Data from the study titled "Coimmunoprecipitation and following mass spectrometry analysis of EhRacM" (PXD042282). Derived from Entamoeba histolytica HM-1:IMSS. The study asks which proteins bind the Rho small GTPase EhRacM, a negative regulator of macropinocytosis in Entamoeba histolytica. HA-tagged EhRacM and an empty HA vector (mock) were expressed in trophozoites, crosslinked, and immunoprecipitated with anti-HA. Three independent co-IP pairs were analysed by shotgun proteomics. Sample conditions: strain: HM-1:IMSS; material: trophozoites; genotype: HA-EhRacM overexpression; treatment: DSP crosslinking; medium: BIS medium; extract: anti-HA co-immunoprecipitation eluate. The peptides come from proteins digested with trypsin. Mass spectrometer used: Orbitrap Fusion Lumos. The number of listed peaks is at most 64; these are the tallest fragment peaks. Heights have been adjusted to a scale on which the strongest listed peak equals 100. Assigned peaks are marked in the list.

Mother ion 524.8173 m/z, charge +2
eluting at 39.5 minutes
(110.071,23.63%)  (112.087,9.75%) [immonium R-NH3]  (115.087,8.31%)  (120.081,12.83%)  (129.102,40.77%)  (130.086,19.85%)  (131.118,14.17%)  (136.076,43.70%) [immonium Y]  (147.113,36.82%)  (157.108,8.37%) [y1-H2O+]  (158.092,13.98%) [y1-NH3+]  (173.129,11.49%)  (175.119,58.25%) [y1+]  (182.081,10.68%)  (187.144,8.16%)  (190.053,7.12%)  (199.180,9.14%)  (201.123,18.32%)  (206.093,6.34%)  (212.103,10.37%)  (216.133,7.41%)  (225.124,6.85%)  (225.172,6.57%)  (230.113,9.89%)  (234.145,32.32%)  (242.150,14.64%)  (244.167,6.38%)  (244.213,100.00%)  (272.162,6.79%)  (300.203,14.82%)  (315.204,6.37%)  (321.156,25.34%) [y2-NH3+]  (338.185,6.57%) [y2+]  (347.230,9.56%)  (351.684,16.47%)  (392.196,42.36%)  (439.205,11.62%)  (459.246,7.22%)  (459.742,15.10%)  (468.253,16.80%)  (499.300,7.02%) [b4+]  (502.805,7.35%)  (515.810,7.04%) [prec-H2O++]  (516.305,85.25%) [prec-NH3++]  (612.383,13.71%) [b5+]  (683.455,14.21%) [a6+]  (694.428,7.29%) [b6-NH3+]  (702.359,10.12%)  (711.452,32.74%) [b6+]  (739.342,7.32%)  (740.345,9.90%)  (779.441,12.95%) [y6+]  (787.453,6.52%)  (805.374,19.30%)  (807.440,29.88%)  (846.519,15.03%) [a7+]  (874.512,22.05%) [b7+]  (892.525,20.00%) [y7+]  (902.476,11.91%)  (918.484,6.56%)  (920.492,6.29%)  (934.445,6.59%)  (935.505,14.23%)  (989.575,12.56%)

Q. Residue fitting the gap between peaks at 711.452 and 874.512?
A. The gap comes to 163.060. The residue that fits is tyrosine (Y), residue mass 163.063.

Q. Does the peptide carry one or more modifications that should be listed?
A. No modifications to list.

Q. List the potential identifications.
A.
* RLQTLVYR [99%]